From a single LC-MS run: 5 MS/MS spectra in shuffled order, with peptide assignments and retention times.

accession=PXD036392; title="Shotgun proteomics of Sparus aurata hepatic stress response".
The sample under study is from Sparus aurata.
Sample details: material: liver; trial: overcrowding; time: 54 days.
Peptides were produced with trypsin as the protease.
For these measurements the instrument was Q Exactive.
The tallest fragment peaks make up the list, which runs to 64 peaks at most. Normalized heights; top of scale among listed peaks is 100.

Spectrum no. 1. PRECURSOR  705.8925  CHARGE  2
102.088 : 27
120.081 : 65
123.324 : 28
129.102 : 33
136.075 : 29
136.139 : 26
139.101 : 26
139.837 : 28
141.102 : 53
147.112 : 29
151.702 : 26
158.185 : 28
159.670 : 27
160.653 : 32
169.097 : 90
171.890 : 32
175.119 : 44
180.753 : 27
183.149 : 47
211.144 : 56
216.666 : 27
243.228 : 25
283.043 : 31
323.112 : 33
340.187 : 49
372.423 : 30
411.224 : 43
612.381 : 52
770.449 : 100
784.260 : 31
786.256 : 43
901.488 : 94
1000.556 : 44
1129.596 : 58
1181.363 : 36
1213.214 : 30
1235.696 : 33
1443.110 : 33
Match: APLEVMSAPNLLR
Est. probability: 0.99
Explained peaks: 141.102 (a2); 169.097 (b2); 175.119 (y1); 340.187 (int PLE); 411.224 (b4); 612.381 (y5); 770.449 (y7); 901.488 (y8); 1000.556 (y9); 1129.596 (y10)
tR = 106.8 min

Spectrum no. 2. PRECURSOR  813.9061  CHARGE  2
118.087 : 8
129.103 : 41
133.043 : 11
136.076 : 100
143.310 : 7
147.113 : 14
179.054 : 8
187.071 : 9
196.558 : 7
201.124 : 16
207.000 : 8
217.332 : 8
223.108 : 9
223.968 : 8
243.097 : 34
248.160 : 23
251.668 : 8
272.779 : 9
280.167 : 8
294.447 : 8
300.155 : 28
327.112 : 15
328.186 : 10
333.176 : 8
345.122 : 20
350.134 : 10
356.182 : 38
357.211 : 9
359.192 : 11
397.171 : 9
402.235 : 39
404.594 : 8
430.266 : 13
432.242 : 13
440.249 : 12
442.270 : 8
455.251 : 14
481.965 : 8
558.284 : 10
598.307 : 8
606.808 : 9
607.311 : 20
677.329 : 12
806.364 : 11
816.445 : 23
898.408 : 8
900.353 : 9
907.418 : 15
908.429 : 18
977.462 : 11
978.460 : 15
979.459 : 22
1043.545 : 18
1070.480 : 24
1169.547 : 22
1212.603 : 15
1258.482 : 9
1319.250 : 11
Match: TSLGVVYTEGGMVEGK
Est. probability: 0.99
Explained peaks: 129.103 (y1-H2O); 136.076 (imm Y); 147.113 (y1); 333.176 (y3); 357.211 (int SLGV); 359.192 (b4); 432.242 (y4); 440.249 (b5-H2O); 677.329 (y7); 806.364 (y8); 907.418 (y9); 908.429 (y9 M+1); 1070.480 (y10); 1169.547 (y11)
tR = 79.8 min

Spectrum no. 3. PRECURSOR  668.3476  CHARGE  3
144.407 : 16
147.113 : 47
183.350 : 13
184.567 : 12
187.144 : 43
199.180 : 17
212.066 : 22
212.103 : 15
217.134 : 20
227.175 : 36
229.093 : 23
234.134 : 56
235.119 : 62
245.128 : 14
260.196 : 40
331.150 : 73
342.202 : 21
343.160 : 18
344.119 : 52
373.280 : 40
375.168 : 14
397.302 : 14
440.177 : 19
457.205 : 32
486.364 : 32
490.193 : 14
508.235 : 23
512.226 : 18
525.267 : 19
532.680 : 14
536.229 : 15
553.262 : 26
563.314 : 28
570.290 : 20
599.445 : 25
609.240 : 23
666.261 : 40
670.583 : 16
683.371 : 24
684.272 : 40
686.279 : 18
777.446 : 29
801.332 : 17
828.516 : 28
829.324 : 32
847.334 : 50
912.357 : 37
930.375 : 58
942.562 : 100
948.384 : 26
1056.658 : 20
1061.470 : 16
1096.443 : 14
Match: HPNYN[+0.9840]GYTINNDILLIK
Est. probability: 0.98
Explained peaks: 147.113 (y1); 187.144 (y3 2+); 199.180 (int IL-CO); 212.103 (int PN); 227.175 (int IL); 229.093 (int NN); 235.119 (b2); 260.196 (y2); 331.150 (b3-H2O); 342.202 (int DIL); 343.160 (int NDI); 344.119 (int NND); 373.280 (y3); 375.168 (int PNY); 457.205 (int INND); 486.364 (y4); 490.193 (int PNYN[+0.9840]); 512.226 (b4); 599.445 (y5); 609.240 (b5-H2O); 666.261 (b6-H2O); 684.272 (b6); 828.516 (y7); 829.324 (b7-H2O); 847.334 (b7); 930.375 (b8-H2O); 942.562 (y8); 948.384 (b8); 1061.470 (b9)
tR = 102.5 min

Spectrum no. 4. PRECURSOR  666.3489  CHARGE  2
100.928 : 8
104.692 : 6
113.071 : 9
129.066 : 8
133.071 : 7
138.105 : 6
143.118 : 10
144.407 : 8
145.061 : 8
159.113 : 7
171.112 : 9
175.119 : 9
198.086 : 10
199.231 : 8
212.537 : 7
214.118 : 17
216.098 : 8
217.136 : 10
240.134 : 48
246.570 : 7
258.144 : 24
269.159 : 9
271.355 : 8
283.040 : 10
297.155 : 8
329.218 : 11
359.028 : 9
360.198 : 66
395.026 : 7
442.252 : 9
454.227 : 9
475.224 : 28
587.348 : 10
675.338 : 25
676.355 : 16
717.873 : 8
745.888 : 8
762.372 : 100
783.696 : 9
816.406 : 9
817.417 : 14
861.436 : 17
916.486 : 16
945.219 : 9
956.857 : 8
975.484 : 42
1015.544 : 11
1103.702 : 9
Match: GSIVNVSSIN[+0.9840]GQR
Est. probability: 0.99
Explained peaks: 145.061 (b2); 175.119 (y1); 214.118 (int VN); 240.134 (b3-H2O); 258.144 (b3); 360.198 (y3); 454.227 (b5-NH3); 475.224 (y4); 675.338 (y6); 762.372 (y7); 861.436 (y8); 975.484 (y9)
tR = 56.8 min

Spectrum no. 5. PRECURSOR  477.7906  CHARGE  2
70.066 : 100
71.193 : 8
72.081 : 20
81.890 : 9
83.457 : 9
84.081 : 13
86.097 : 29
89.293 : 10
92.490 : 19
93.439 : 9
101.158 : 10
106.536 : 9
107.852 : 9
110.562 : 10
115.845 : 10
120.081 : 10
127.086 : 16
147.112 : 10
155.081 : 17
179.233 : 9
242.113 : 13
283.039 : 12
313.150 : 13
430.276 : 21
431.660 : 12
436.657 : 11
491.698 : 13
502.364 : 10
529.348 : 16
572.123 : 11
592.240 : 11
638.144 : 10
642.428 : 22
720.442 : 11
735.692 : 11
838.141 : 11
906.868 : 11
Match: PGSALVLAAR
Est. probability: 0.99
Explained peaks: 70.066 (imm P); 72.081 (imm V); 86.097 (imm L/I); 127.086 (a2); 155.081 (b2); 242.113 (b3); 313.150 (b4); 430.276 (y4); 529.348 (y5); 642.428 (y6)
tR = 48.7 min